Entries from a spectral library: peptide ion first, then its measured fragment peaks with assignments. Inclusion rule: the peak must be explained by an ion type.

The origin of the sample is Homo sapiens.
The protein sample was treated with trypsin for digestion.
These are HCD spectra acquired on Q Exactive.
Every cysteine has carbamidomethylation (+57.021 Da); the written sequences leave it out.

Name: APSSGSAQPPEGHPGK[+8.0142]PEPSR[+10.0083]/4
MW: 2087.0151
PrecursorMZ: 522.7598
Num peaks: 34
101.071 51 Q immonium
102.055 6 E immonium
110.072 50 H immonium
141.102 39 a2
155.081 7 int(PG)
169.097 20 b2
185.092 7 int(PS)
185.127 23 y1
194.138 7 int(GK[+8.0142])
199.107 11 int(PE-CO)
227.102 13 int(PE)
256.128 7 b3
291.189 24 int(PGK[+8.0142])
298.156 6 y5^2
325.150 6 b4-H2O
329.146 6 int(PSSG)
369.211 56 y3
421.183 31 int(PEGH)
443.248 19 y8^2
468.243 17 y13^3
469.201 24 b6-H2O
487.215 22 b6
518.235 34 int(PPEGH)
540.243 13 b7-H2O
558.252 11 b7
595.306 68 y5
653.337 67 y12^2
686.309 12 b8
692.854 7 y13-H2O^2
701.860 94 y13^2
757.372 12 y14-NH3^2
788.437 12 y7
885.490 100 y8
1079.565 6 y10
Match probability: 99%

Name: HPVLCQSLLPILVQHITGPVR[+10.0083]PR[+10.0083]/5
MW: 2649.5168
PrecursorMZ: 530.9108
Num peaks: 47
101.071 15 Q immonium
110.071 35 H immonium
133.043 20 C(cam) immonium
173.128 15 int(SL-CO)
183.149 100 int(LP-CO)
185.127 5 y1
199.180 13 int(LL-CO)
201.123 11 int(SL)
211.144 54 int(LP)
223.155 6 int(HI-CO)
227.175 7 int(LL)
235.119 21 b2
251.149 5 int(HI)
282.179 9 y2
304.154 8 b5^2
310.213 5 int(PVL)
316.176 19 b3-H2O
324.228 24 int(LLP)
334.187 12 b3
365.192 5 int(VQH)
401.745 17 y7^2
402.694 24 b7-H2O^2
411.698 9 b7^2
429.260 7 b4-H2O
447.271 27 b4
458.284 13 y8^2
464.948 15 y12^3
502.643 6 y13^3
526.814 26 y9^2
534.994 40 y14^3
581.835 7 y10-H2O^2
582.331 9 y10-NH3^2
590.842 30 y10^2
607.300 16 b5
640.377 38 y11^2
687.909 5 y12-H2O^2
688.410 10 y12-NH3^2
696.918 87 y12^2
701.426 5 y6
735.360 8 b6
753.460 31 y13^2
801.986 41 y14^2
804.377 18 b7-H2O
822.391 15 b7
915.565 6 y8
917.462 8 b8-H2O
935.478 12 b8
Match probability: 99%

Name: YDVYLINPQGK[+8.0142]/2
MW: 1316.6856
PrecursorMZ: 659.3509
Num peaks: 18
101.071 13 Q immonium
136.076 100 Y immonium
137.116 23 y1-H2O
155.127 9 y1
212.149 11 y2
251.103 25 a2
279.097 67 b2
283.140 5 int(PQG)
323.179 6 y3-NH3
340.207 5 y3
378.166 29 b3
419.251 7 y4-H2O
437.260 77 y4
534.277 9 y5-NH3
551.302 31 y5
664.387 22 y6
777.470 20 y7
940.532 18 y8
Match probability: 99%

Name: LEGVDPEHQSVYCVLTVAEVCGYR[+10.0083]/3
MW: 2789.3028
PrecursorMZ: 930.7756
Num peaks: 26
133.043 24 C(cam) immonium
136.076 45 Y immonium
185.127 22 y1
215.139 31 a2
216.097 8 int(QS)
227.103 10 int(PE)
232.111 33 int(CV-CO)
243.133 33 b2
260.106 15 int(CV)
300.155 22 b3
324.101 14 int(YC)
387.203 8 y3-H2O
405.212 15 y3
514.246 10 b5
565.242 24 y4
664.311 32 y5
678.321 8 int(PEHQSV)
793.352 47 y6
864.390 100 y7
963.453 47 y8
1064.504 76 y9
1173.555 9 b11-H2O
1177.591 35 y10
1191.564 16 b11
1276.656 9 y11
1354.625 12 b12
Match probability: 99%